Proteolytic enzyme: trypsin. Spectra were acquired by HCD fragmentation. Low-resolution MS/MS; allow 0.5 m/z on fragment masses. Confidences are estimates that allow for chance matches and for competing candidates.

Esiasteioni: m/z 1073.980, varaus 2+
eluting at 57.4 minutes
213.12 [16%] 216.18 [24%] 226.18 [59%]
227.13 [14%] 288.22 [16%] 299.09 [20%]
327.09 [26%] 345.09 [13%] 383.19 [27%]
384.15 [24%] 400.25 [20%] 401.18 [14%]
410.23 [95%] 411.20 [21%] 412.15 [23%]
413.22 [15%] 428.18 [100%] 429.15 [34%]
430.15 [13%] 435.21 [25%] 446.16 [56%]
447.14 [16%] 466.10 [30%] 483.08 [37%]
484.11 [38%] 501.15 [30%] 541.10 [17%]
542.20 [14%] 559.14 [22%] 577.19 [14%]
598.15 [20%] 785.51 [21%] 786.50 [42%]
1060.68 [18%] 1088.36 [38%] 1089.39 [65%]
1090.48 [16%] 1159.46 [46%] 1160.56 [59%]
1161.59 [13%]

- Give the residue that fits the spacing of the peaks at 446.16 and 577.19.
  The gap amounts to 131.03; the matching residue is methionine (M) at residue mass 131.04.

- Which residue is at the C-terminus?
  R, that is, arginine.

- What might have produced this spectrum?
  - ETNTMPQWAGSC(cam)WYFLR (0.99)

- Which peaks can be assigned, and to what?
  428.18 b(4)-H2O; 446.16 b(4); 1159.46 y(9); 1088.36 y(8); 429.15 b(4)-H2O isotope; 327.09 b(3)-H2O; 435.21 y(3); 559.14 b(5)-H2O; 598.15 y(4); 447.14 b(4) isotope; 288.22 y(2); 213.12 b(2)-H2O; 577.19 b(5); 345.09 b(3)

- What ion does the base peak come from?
  mz=428.18; ion=b(4)-H2O; description=the first 4 residues (ETNT), charge 1+ after loss of water

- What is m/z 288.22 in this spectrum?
  The signal at m/z 288.22 corresponds to y(2), namely the last 2 residues (LR), charge 1+.

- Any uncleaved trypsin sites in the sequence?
  Zero missed sites.